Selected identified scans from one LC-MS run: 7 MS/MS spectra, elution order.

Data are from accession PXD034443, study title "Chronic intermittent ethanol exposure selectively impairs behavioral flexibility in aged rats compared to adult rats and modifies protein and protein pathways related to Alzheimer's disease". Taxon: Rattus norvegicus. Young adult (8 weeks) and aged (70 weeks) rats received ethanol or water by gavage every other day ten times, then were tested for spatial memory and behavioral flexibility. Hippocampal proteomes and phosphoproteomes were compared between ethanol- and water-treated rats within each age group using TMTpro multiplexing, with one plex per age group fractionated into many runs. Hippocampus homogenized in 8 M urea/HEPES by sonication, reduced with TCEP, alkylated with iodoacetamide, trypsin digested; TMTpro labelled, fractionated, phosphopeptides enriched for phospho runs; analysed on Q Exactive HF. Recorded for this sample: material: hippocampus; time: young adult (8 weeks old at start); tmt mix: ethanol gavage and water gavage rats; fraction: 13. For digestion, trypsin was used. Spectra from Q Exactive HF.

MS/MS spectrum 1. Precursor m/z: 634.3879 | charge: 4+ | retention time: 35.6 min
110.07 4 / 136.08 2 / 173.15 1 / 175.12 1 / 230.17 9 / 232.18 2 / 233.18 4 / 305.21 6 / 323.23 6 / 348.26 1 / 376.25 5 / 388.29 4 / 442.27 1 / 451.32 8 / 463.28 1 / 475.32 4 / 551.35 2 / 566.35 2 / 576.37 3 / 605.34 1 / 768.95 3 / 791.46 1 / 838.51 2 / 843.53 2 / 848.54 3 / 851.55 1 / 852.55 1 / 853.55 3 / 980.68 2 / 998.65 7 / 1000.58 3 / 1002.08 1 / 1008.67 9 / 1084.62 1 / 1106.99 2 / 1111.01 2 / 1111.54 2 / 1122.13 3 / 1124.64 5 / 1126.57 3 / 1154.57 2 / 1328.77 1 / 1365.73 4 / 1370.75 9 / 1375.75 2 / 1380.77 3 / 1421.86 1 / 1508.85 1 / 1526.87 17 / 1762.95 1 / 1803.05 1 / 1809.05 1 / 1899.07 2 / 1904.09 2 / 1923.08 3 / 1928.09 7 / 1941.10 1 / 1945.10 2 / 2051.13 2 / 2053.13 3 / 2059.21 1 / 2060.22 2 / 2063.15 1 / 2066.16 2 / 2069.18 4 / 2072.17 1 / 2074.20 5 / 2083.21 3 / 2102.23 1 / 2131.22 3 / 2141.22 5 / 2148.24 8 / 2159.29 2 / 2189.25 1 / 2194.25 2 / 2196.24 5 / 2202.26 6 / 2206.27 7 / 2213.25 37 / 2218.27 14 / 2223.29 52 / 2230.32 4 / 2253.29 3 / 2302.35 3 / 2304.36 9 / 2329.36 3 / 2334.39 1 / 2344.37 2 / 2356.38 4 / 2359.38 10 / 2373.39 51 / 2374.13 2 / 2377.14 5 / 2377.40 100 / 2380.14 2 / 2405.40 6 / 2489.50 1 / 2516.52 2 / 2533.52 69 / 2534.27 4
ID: (tmtpro)-AVTK(tmtpro)PTTNDK(tmtpro)DK(tmtpro)
Confidence: 0.90
Theoretical neutral mass: 2533.5222 Da
Ions assigned: 451.32 -> y1; 566.35 -> y2; 998.65 -> y3; 1328.77 -> y6; 1526.87 -> y8; 2060.22 -> y10; 2159.29 -> y11; 376.25 -> b1; 475.32 -> b2; 576.37 -> b3; 1008.67 -> b4; 1421.86 -> b8; 768.95 -> b9^2+; 1508.85 -> y8-H2O; 348.26 -> a1; 980.68 -> a4; 305.21 -> intact tag

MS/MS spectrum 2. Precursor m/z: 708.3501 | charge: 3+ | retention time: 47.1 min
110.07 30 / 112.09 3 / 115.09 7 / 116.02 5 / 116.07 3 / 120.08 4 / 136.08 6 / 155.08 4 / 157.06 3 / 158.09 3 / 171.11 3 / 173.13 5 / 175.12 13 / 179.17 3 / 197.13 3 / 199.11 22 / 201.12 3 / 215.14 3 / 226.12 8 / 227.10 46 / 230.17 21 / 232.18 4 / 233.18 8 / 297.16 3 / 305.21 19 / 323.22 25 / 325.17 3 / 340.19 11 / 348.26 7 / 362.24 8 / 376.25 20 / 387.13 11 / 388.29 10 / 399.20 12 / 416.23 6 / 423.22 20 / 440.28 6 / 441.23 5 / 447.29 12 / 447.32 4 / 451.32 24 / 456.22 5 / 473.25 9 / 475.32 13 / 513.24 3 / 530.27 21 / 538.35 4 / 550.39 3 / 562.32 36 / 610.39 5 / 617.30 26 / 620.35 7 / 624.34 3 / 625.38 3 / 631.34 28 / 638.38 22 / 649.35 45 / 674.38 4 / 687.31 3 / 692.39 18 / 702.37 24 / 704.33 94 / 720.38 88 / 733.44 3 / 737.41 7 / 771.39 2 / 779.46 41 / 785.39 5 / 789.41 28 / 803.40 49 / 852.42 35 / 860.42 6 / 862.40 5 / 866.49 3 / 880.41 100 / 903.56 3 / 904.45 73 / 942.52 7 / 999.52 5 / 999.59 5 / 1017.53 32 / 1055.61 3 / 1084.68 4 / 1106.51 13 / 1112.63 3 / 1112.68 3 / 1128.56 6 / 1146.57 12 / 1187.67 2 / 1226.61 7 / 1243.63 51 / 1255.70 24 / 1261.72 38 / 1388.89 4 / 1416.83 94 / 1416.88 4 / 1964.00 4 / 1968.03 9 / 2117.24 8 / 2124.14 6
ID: (tmtpro)-AADSAC(cam)PELTVSSGGPGSR
Confidence: 0.99
Theoretical neutral mass: 2122.0285 Da
Ions assigned: 175.12 -> y1; 416.23 -> y4; 473.25 -> y5; 530.27 -> y6; 617.30 -> y7; 704.33 -> y8; 803.40 -> y9; 904.45 -> y10; 1017.53 -> y11; 1146.57 -> y12; 1243.63 -> y13; 376.25 -> b1; 447.29 -> b2; 562.32 -> b3; 649.35 -> b4; 720.38 -> b5; 880.41 -> b6; 1106.51 -> b8; 158.09 -> y1-NH3; 399.20 -> y4-NH3; 456.22 -> y5-NH3; 513.24 -> y6-NH3; 687.31 -> y8-NH3; 785.39 -> y9-H2O; 999.52 -> y11-H2O; 1128.56 -> y12-H2O; 631.34 -> b4-H2O; 702.37 -> b5-H2O; 862.40 -> b6-H2O; 348.26 -> a1; 692.39 -> a5; 852.42 -> a6; 155.08 -> GP internal; 173.13 -> TV-CO internal; 197.13 -> LT-H2O internal; 199.11 -> PE-CO internal; 201.12 -> TV internal; 215.14 -> LT internal; 227.10 -> PE internal; 340.19 -> PEL internal; 387.13 -> C(cam)PE internal; 441.23 -> PELT internal; 112.09 -> immonium R-NH3; 305.21 -> intact tag

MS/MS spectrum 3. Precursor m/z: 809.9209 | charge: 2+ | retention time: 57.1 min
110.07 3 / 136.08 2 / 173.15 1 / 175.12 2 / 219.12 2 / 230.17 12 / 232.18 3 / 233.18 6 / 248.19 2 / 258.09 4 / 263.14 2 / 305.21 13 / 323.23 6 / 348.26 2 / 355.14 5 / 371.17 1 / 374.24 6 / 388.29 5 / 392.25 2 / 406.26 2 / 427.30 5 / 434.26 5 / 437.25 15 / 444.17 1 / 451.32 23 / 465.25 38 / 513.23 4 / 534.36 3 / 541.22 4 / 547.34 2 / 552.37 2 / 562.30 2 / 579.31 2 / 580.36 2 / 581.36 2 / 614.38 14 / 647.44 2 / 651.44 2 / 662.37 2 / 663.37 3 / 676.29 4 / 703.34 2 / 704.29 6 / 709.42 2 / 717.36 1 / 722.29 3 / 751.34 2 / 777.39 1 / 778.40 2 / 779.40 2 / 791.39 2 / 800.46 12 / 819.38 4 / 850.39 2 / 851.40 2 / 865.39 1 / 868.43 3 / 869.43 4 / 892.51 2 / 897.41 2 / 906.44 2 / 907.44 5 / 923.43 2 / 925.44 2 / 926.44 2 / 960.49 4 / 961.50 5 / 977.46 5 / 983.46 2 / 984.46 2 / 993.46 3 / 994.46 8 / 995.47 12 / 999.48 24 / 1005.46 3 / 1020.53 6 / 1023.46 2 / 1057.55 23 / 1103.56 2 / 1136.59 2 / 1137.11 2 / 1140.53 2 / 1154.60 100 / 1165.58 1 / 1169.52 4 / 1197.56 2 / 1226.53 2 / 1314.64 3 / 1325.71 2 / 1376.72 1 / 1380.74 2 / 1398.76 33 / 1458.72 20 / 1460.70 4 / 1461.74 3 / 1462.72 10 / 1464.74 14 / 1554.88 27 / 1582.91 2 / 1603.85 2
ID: (tmtpro)-C(cam)PPC(cam)WYK(tmtpro)
Confidence: 0.99
Theoretical neutral mass: 1617.8293 Da
Ions assigned: 451.32 -> y1; 614.38 -> y2; 800.46 -> y3; 960.49 -> y4; 1057.55 -> y5; 1154.60 -> y6; 465.25 -> b1; 562.30 -> b2; 819.38 -> b4; 1005.46 -> b5; 437.25 -> a1; 791.39 -> a4; 977.46 -> a5; 355.14 -> PPC(cam) internal; 444.17 -> PC(cam)W internal; 541.22 -> PPC(cam)W internal; 704.29 -> PPC(cam)WY internal; 136.08 -> immonium Y; 305.21 -> intact tag

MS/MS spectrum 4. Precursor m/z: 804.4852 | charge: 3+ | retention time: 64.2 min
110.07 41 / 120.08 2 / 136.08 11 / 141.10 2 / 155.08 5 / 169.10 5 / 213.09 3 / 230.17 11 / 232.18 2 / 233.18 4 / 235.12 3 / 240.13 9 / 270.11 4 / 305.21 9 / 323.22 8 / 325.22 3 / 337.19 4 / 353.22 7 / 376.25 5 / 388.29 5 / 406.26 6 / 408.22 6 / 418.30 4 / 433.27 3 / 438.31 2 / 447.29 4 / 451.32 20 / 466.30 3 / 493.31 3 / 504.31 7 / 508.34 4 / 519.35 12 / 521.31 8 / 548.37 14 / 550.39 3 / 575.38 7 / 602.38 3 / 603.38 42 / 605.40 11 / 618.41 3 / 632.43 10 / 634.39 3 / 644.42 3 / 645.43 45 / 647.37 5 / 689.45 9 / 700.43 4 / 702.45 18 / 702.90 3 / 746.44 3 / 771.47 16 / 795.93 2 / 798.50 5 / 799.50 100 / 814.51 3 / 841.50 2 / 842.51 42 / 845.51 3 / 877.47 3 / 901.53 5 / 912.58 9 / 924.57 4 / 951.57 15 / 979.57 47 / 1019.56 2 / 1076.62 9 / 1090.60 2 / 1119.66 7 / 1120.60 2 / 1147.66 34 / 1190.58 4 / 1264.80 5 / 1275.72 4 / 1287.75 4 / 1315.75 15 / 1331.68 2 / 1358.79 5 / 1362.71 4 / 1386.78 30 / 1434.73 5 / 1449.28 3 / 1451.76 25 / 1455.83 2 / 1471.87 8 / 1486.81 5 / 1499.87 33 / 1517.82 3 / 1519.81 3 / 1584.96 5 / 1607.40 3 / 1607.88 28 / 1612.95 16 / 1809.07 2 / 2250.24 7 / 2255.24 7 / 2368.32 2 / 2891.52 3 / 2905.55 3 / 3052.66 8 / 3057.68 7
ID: (tmtpro)-AAGVPAAHPAPAALLPGPPK(tmtpro)
Confidence: 0.99
Theoretical neutral mass: 2410.4346 Da
Source protein: Neuronal tyrosine-phosphorylated phosphoinositide-3-kinase adaptor 1 (Nyap1, D3ZDP7)
Protein's organism: Rattus norvegicus
Ions assigned: 451.32 -> y1; 548.37 -> y2; 645.43 -> y3; 702.45 -> y4; 799.50 -> y5; 912.58 -> y6; 1264.80 -> y10; 1809.07 -> y16; 376.25 -> b1; 447.29 -> b2; 504.31 -> b3; 603.38 -> b4; 700.43 -> b5; 771.47 -> b6; 842.51 -> b7; 979.57 -> b8; 1076.62 -> b9; 1147.66 -> b10; 1315.75 -> b12; 1386.78 -> b13; 1499.87 -> b14; 1612.95 -> b15; 575.38 -> a4; 814.51 -> a7; 951.57 -> a8; 1119.66 -> a10; 1287.75 -> a12; 1358.79 -> a13; 1471.87 -> a14; 1584.96 -> a15; 141.10 -> PA-CO internal; 155.08 -> PG internal; 169.10 -> PA internal; 235.12 -> HP internal; 240.13 -> PAA internal; 337.19 -> PAPA internal; 353.22 -> PAAL internal; 408.22 -> PAPAA internal; 466.30 -> PAALL internal; 521.31 -> PAPAAL internal; 110.07 -> immonium H; 305.21 -> intact tag

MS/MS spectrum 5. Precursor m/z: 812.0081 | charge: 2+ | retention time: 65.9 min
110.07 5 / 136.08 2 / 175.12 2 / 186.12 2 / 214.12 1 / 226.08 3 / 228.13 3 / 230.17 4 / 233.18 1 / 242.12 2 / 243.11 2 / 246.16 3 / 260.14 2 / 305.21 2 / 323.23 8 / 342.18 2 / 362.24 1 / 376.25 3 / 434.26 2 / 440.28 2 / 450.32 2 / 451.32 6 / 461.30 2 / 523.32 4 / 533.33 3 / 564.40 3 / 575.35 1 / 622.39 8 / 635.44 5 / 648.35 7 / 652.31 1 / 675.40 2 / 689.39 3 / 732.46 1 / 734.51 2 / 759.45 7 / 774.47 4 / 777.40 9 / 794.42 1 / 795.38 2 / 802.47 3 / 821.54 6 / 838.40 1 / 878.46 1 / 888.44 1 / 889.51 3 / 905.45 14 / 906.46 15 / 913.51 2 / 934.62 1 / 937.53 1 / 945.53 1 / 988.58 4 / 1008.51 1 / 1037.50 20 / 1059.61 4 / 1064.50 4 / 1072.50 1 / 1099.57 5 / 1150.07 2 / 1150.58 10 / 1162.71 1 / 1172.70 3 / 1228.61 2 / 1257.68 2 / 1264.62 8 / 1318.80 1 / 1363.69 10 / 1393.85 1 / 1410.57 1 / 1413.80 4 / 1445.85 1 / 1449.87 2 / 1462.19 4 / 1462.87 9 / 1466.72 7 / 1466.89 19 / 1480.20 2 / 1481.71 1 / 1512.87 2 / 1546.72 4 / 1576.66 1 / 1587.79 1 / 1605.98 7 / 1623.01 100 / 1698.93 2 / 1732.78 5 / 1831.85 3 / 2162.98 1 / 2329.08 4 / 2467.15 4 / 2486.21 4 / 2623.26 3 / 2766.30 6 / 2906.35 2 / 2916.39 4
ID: (tmtpro)-GVNNISVALK(tmtpro)
Confidence: 0.90
Theoretical neutral mass: 1622.0012 Da
Ions assigned: 451.32 -> y1; 564.40 -> y2; 635.44 -> y3; 734.51 -> y4; 821.54 -> y5; 934.62 -> y6; 1162.71 -> y8; 362.24 -> b1; 461.30 -> b2; 575.35 -> b3; 689.39 -> b4; 802.47 -> b5; 889.51 -> b6; 988.58 -> b7; 1059.61 -> b8; 1172.70 -> b9; 622.39 -> y9-H2O^2+; 1623.01 -> precursor; 305.21 -> intact tag

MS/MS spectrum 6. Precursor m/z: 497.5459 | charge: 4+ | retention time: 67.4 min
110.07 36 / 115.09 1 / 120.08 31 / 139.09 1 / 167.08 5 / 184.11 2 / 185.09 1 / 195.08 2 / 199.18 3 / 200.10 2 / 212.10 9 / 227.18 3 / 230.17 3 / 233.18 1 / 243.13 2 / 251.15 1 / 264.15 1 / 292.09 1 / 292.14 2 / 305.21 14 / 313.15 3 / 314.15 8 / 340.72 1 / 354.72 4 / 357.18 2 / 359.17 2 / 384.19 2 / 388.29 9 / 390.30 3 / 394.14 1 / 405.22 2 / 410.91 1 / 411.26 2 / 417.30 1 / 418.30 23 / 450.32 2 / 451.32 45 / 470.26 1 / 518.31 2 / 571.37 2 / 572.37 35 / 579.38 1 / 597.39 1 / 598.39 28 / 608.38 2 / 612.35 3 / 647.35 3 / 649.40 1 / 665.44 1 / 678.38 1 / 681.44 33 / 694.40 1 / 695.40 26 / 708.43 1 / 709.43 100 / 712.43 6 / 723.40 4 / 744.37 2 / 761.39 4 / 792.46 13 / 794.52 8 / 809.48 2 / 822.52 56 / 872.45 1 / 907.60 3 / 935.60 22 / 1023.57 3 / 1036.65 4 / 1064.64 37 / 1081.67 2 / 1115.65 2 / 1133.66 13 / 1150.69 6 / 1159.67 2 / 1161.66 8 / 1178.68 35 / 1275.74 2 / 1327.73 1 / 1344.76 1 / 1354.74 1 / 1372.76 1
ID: (tmtpro)-LPGHLLENPNFK(tmtpro)
Confidence: 0.99
Theoretical neutral mass: 1986.1548 Da
Source protein: Metabotropic glutamate receptor 1 (Grm1, P23385)
Protein's organism: Rattus norvegicus
Ions assigned: 451.32 -> y1; 598.39 -> y2; 712.43 -> y3; 809.48 -> y4; 418.30 -> b1; 572.37 -> b3; 709.43 -> b4; 822.52 -> b5; 935.60 -> b6; 1064.64 -> b7; 1178.68 -> b8; 1275.74 -> b9; 792.46 -> y4-NH3; 1161.66 -> b8-NH3; 1372.76 -> b10-NH3; 390.30 -> a1; 681.44 -> a4; 794.52 -> a5; 907.60 -> a6; 1036.65 -> a7; 1150.69 -> a8; 184.11 -> NP-CO internal; 199.18 -> LL-CO internal; 212.10 -> NP internal; 227.18 -> LL internal; 243.13 -> LE internal; 251.15 -> HL internal; 292.14 -> PGH internal; 357.18 -> LEN internal; 359.17 -> PNF internal; 405.22 -> PGHL internal; 470.26 -> LLEN internal; 518.31 -> PGHLL internal; 647.35 -> PGHLLE internal; 110.07 -> immonium H; 120.08 -> immonium F; 305.21 -> intact tag

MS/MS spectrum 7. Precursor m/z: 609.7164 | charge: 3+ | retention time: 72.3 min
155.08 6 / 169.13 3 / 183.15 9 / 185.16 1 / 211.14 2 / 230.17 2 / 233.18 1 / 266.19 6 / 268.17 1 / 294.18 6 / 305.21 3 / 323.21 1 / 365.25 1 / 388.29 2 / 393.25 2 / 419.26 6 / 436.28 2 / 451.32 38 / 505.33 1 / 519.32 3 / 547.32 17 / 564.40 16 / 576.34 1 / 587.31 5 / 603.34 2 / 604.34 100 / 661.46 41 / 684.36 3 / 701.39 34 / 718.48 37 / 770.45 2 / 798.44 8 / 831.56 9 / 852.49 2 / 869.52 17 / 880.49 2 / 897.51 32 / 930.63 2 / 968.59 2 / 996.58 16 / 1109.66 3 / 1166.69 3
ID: (tmtpro)-NQGPPVVLGPIK(tmtpro)
Confidence: 0.99
Theoretical neutral mass: 1826.1275 Da
Source protein: Microtubule-associated protein 6 (Map6, Q63560)
Protein's organism: Rattus norvegicus
Ions assigned: 451.32 -> y1; 564.40 -> y2; 661.46 -> y3; 718.48 -> y4; 831.56 -> y5; 930.63 -> y6; 419.26 -> b1; 547.32 -> b2; 604.34 -> b3; 701.39 -> b4; 798.44 -> b5; 897.51 -> b6; 996.58 -> b7; 1109.66 -> b8; 1166.69 -> b9; 587.31 -> b3-NH3; 684.36 -> b4-NH3; 880.49 -> b6-NH3; 519.32 -> a2; 576.34 -> a3; 770.45 -> a5; 869.52 -> a6; 968.59 -> a7; 155.08 -> GP internal; 183.15 -> PI-CO internal; 211.14 -> PI internal; 268.17 -> LGP internal; 294.18 -> PPV internal; 393.25 -> PPVV internal; 305.21 -> intact tag